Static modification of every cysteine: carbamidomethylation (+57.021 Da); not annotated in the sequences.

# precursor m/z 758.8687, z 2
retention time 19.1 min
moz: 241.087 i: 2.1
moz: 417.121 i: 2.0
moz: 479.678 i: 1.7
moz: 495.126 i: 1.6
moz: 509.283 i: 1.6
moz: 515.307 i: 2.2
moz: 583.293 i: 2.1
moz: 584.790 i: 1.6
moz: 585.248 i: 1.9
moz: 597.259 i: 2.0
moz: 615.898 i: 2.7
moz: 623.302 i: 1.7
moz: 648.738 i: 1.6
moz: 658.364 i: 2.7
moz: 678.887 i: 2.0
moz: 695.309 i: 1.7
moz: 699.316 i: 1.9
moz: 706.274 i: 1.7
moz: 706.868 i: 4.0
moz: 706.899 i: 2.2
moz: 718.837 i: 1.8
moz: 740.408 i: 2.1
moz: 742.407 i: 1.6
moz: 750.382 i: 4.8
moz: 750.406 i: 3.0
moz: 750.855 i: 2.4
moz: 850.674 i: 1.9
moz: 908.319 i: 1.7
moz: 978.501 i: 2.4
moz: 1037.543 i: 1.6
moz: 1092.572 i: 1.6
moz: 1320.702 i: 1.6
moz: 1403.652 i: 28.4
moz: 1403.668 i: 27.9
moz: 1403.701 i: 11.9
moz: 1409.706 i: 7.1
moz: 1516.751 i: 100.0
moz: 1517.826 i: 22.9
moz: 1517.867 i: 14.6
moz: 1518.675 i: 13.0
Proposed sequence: IPNGSSSSEGEISPR
Estimated confidence: low
Explained peaks:
moz: 241.087 i: 2.1 ann: unknown
moz: 417.121 i: 2.0 ann: unknown
moz: 479.678 i: 1.7 ann: unknown
moz: 495.126 i: 1.6 ann: unknown
moz: 509.283 i: 1.6 ann: unknown
moz: 515.307 i: 2.2 ann: unknown
moz: 583.293 i: 2.1 ann: unknown
moz: 584.790 i: 1.6 ann: unknown
moz: 585.248 i: 1.9 ann: unknown
moz: 597.259 i: 2.0 ann: unknown
moz: 615.898 i: 2.7 ann: unknown
moz: 623.302 i: 1.7 ann: unknown
moz: 648.738 i: 1.6 ann: unknown
moz: 658.364 i: 2.7 ann: y6
moz: 678.887 i: 2.0 ann: unknown
moz: 695.309 i: 1.7 ann: unknown
moz: 699.316 i: 1.9 ann: unknown
moz: 706.274 i: 1.7 ann: unknown
moz: 706.868 i: 4.0 ann: unknown
moz: 706.899 i: 2.2 ann: unknown
moz: 718.837 i: 1.8 ann: unknown
moz: 740.408 i: 2.1 ann: unknown
moz: 742.407 i: 1.6 ann: unknown
moz: 750.382 i: 4.8 ann: unknown
moz: 750.406 i: 3.0 ann: unknown
moz: 750.855 i: 2.4 ann: unknown
moz: 850.674 i: 1.9 ann: unknown
moz: 908.319 i: 1.7 ann: unknown
moz: 978.501 i: 2.4 ann: unknown
moz: 1037.543 i: 1.6 ann: unknown
moz: 1092.572 i: 1.6 ann: unknown
moz: 1320.702 i: 1.6 ann: unknown
moz: 1403.652 i: 28.4 ann: y14
moz: 1403.668 i: 27.9 ann: unknown
moz: 1403.701 i: 11.9 ann: unknown
moz: 1409.706 i: 7.1 ann: unknown
moz: 1516.751 i: 100.0 ann: unknown
moz: 1517.826 i: 22.9 ann: unknown
moz: 1517.867 i: 14.6 ann: unknown
moz: 1518.675 i: 13.0 ann: unknown

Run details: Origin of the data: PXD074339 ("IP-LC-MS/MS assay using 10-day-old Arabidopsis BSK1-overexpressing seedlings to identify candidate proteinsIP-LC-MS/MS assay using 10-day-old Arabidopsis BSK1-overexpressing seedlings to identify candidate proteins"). Sample organism: Arabidopsis thaliana. The study seeks proteins that interact with the kinase BSK1 in Arabidopsis. Experimental condition: material: seedlings; time: 10 days; extract: anti-GFP immunoprecipitation. Digested with trypsin. The fragmentation method was CID, and the measurements were made on timsTOF Pro.